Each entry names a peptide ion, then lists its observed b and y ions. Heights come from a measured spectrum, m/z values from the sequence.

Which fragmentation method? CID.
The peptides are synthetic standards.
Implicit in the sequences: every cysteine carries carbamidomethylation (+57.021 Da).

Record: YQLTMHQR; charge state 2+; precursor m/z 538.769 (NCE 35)
(175.119,2) [y_1] (292.129,48) [b_2] (303.178,12) [y_2] (393.208,12) [y_6++] (405.213,12) [b_3] (440.236,21) [y_3] (457.237,7) [y_7++] (506.261,4) [b_4] (571.277,19) [y_4] (637.301,3) [b_5]
(672.325,54) [y_5] (774.360,9) [b_6] (785.409,100) [y_6] (902.419,5) [b_7]

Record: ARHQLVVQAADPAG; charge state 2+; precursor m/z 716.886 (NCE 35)
(228.146,2) [b_2] (244.129,29) [y_3] (359.156,11) [y_4] (365.204,2) [b_3] (430.193,2) [y_5] (466.775,7) [b_8++] (493.263,4) [b_4] (501.230,6) [y_6] (502.293,7) [b_9++] (537.812,12) [b_10++]
(595.325,74) [b_11++] (603.317,2) [y_12++] (606.347,10) [b_5] (629.289,18) [y_7] (643.852,26) [b_12++] (679.370,28) [b_13++] (681.368,3) [y_13++] (705.415,23) [b_6] (728.357,7) [y_8] (804.484,33) [b_7]
(827.426,3) [y_9] (932.542,20) [b_8] (940.510,2) [y_10] (1003.580,12) [b_9] (1068.568,1) [y_11] (1074.617,24) [b_10] (1189.644,100) [b_11] (1205.627,4) [y_12]

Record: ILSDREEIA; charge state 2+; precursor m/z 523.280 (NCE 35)
(203.139,6) [y_2] (227.175,12) [b_2] (314.207,1) [b_3] (410.196,2) [y_7++] (422.214,21) [b_7++] (429.234,2) [b_4] (461.224,3) [y_4] (466.738,3) [y_8++] (478.756,100) [b_8++] (585.336,4) [b_5]
(617.325,3) [y_5] (714.378,2) [b_6] (732.352,3) [y_6] (819.384,57) [y_7] (843.421,44) [b_7] (932.468,2) [y_8] (956.505,4) [b_8]

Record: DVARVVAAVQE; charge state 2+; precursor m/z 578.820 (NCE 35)
(276.119,36) [y_2] (375.187,26) [y_3] (391.730,8) [b_8++] (441.264,40) [b_9++] (446.225,15) [y_4] (471.772,2) [y_9++] (505.293,26) [b_10++] (517.262,23) [y_5] (521.306,6) [y_10++] (541.309,5) [b_5]
(616.330,3) [y_6] (640.378,30) [b_6] (711.415,25) [b_7] (715.398,1) [y_7] (782.452,49) [b_8] (881.520,100) [b_9] (942.537,2) [y_9] (1009.579,8) [b_10]

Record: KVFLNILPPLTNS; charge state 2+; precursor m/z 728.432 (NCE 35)
(321.140,2) [y_3] (488.323,2) [b_4] (531.277,2) [y_5] (618.889,2) [b_11++] (628.330,98) [y_6] (675.911,2) [b_12++] (715.450,10) [b_6] (741.414,8) [y_7] (828.534,100) [b_7] (925.587,3) [b_8]
(968.541,2) [y_9] (1135.724,9) [b_10] (1236.771,5) [b_11]

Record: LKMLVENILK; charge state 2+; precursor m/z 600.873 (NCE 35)
(242.186,16) [b_2] (260.197,4) [y_2] (373.281,15) [y_3] (471.278,2) [b_8++] (480.283,2) [y_8++] (486.311,10) [b_4] (487.324,12) [y_4] (527.820,2) [b_9++] (544.331,26) [y_9++] (585.379,13) [b_5]
(616.366,19) [y_5] (714.422,5) [b_6] (715.435,30) [y_6] (828.519,39) [y_7] (941.549,6) [b_8] (959.559,100) [y_8] (1054.633,12) [b_9]

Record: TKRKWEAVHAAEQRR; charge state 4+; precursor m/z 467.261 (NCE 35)
(175.119,13) [y_1] (230.150,64) [b_2] (257.677,5) [b_4++] (277.161,11) [b_6+++] (289.823,19) [y_7+++] (322.846,4) [y_8+++] (330.183,6) [y_5++] (333.863,1) [b_8+++] (346.525,11) [y_9+++] (350.716,10) [b_5++]
(365.701,25) [y_6++] (379.549,10) [b_9+++] (386.251,4) [b_3] (389.539,1) [y_10+++] (403.228,8) [b_10+++] (415.238,32) [b_6++] (426.907,6) [b_11+++] (434.231,65) [y_7++] (450.756,23) [b_7++] (451.565,11) [y_11+++]
(459.279,10) [y_3] (483.765,41) [y_8++] (494.264,5) [y_12+++] (500.290,29) [b_8++] (512.607,1) [b_13+++] (514.346,16) [b_4] (519.284,100) [y_9++] (546.297,48) [y_13+++] (564.641,8) [b_14+++] (568.820,32) [b_9++]
(583.805,55) [y_10++] (588.321,3) [y_4] (588.996,17) [y_14+++] (604.338,6) [b_10++] (639.857,7) [b_11++] (659.358,4) [y_5] (676.845,18) [y_11++] (700.425,2) [b_5] (704.378,74) [b_12++] (730.395,2) [y_6]
(740.892,3) [y_12++] (768.408,1) [b_13++] (829.468,6) [b_6] (900.505,2) [b_7] (999.573,4) [b_8]

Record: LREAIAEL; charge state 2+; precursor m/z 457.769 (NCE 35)
(132.102,5) [y_1] (261.145,8) [y_2] (327.700,11) [b_6++] (332.182,21) [y_3] (392.222,100) [b_7++] (401.227,34) [y_7++] (583.356,42) [b_5] (654.393,39) [b_6] (783.436,68) [b_7]